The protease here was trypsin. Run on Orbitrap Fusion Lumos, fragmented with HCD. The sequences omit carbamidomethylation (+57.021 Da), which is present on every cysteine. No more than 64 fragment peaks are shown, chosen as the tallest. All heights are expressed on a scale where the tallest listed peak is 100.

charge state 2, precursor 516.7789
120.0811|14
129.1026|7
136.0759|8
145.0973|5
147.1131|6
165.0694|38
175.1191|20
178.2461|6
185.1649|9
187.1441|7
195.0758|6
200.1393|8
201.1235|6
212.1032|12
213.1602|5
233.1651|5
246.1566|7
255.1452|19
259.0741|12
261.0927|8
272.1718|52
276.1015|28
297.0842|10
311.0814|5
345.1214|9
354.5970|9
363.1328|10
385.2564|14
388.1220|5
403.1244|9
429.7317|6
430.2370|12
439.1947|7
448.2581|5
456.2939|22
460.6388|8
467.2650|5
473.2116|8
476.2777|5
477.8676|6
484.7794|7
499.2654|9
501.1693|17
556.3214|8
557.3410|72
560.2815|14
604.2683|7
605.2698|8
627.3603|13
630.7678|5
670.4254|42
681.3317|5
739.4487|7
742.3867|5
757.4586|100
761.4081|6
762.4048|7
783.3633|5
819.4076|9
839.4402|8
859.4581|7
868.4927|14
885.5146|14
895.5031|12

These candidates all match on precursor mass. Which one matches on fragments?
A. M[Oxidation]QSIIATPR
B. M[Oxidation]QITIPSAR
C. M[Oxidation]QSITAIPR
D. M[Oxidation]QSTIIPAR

Answer: C

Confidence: 99%
Labelled peaks:
mz,ion
175.1191,y1
272.1718,y2
385.2564,y3
456.2939,y4
557.3410,y5
670.4254,y6
757.4586,y7
885.5146,y8
276.1015,b2
363.1328,b3
255.1452,y2-NH3
739.4487,y7-H2O
868.4927,y8-NH3
212.1032,b2-CH4SO
259.0741,b2-NH3
345.1214,b3-H2O
484.7794,prec-CH4SO(2+)
201.1235,internal SI